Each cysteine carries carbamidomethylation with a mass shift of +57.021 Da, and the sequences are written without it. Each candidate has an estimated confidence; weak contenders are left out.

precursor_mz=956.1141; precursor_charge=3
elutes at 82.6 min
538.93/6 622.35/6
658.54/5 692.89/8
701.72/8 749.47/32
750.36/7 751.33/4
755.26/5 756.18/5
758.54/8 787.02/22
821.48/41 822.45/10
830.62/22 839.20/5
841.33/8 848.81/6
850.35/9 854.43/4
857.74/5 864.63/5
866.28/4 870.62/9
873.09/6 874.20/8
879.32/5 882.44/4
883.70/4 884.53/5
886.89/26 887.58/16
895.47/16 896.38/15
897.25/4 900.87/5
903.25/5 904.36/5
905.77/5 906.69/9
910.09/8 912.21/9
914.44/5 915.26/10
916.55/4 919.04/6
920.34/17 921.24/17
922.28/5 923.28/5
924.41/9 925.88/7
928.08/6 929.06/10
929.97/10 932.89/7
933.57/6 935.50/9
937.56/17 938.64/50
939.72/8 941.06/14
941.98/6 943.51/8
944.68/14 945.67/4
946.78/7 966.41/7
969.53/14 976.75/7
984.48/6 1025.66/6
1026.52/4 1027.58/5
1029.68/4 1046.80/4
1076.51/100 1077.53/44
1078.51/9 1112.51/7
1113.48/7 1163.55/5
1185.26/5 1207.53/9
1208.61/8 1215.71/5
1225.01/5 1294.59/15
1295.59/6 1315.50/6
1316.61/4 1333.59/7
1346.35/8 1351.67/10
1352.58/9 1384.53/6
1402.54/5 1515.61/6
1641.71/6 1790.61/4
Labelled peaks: 622.35 y6, 864.63 y8, 1076.51 y10, 1207.53 y11, 1294.59 y12, 1351.67 y13, 870.62 b9, 969.53 b10, 1315.50 b13, 1402.54 b14, 1515.61 b15, 758.54 b15++, 787.02 b16++, 830.62 b17++, 944.68 b19++, 1333.59 y13-H2O, 692.89 b14-H2O++, 749.47 b15-H2O++, 821.48 b17-H2O++, 886.89 b18-H2O++, 935.50 b19-H2O++, 1077.53 y10 isotope, 1208.61 y11 isotope, 1295.59 y12 isotope, 1316.61 b13 isotope, 1352.58 y13 isotope
Suggested sequence: LPSPMGESAVDCASLGSMPDIEFTIGGK (prob. 90%)
Mods: only the fixed ones; Theoretical neutral mass: 2865.3235 Da; Precursor error: -1.0 ppm; Share of listed intensity explained: 44%; Backbone bonds with an ion: 11 of 27

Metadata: For digestion, trypsin was used. The experiment used CID for fragmentation. Expect fragment mass errors of up to 0.5 m/z.